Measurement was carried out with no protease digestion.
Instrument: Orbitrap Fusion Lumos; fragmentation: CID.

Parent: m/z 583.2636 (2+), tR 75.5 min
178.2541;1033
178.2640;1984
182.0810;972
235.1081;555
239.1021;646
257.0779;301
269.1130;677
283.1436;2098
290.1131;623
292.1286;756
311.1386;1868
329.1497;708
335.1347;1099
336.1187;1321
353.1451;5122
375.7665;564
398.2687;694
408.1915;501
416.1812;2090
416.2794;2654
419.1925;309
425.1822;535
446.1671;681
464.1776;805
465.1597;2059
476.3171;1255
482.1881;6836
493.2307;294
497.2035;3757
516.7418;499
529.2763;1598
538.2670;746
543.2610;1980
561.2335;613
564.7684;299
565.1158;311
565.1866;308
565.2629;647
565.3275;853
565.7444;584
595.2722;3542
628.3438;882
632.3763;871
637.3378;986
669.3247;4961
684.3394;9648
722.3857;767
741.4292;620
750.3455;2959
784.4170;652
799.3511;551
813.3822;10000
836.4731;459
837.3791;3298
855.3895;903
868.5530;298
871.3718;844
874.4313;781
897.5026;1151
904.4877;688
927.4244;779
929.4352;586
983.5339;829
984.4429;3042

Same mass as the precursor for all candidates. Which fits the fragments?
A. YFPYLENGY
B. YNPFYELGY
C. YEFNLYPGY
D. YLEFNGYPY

Select A (YFPYLENGY).

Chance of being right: 99%
What each peak is: 182.0810 y1, 239.1021 y2, 283.1436 a2, 311.1386 b2, 335.1347 y3-H2O, 336.1187 y3-NH3, 353.1451 y3, 408.1915 b3, 464.1776 y4-H2O, 465.1597 y4-NH3, 482.1881 y4, 595.2722 y5, 684.3394 b5, 813.3822 b6, 837.3791 y7-H2O, 855.3895 y7, 927.4244 b7, 984.4429 b8
Probable co-eluting peptide: FYADPGVSFY (2+), giving 329.1497 y2, 416.1812 y3, 497.2035 b4, 669.3247 y6, 750.3455 b7